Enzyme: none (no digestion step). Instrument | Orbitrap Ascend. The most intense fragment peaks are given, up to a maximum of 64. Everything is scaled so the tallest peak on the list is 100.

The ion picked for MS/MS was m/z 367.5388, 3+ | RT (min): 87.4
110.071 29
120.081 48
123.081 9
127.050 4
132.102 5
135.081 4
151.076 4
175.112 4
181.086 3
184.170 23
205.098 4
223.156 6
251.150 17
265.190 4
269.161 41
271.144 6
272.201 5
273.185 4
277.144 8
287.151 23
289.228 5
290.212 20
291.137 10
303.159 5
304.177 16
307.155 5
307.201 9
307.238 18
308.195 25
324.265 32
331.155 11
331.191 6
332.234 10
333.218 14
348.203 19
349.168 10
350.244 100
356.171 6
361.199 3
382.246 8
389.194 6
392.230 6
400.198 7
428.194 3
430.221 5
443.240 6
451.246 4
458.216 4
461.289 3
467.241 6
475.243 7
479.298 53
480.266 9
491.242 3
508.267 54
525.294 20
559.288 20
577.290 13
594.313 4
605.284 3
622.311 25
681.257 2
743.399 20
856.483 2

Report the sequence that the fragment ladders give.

Precursor record: m/z 367.5388 | charge 3+ | neutral mass 1099.595 Da.

y series, read from the C-terminus, beginning at water plus a proton (19.018):
y1 132.102: +113.084 = L/I
y2 269.161: +137.059 = H
y3 382.246: +113.085 = L/I
y4 479.298: +97.052 = P
Final y -> MH+: 621.30 = a gap that this step does not resolve

Take a proton (1.007) as the start and read the b series from the N-terminus:
b2 304.177: +303.170 = a gap that may be F + R (this step gives no order)
b3 451.246: +147.069 = F
b4 508.267: +57.021 = G
b5 622.311: +114.044 = N

These steps get as far as <303.170>FGNPLHL, leaving the gaps open. Any L could be I.

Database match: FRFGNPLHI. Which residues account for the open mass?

FR weighs 303.170, for the gap of 303.170.
Total: 1099.593 Da calculated, 1099.595 Da from the precursor.

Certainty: 99%
Assigned peaks: 508.267 -> b4, 479.298 -> y4, 120.081 -> F immonium, 269.161 -> y2, 110.071 -> H immonium, 622.311 -> b5, 287.151 -> b2-NH3, 348.203 -> internal-PLH, 251.150 -> y2-H2O, 304.177 -> b2, 382.246 -> y3, 475.243 -> internal-RFGN, 132.102 -> y1, 451.246 -> b3, 594.313 -> a5, 461.289 -> y4-H2O, 361.199 -> internal-RFG, 605.284 -> b5-NH3, 491.242 -> b4-NH3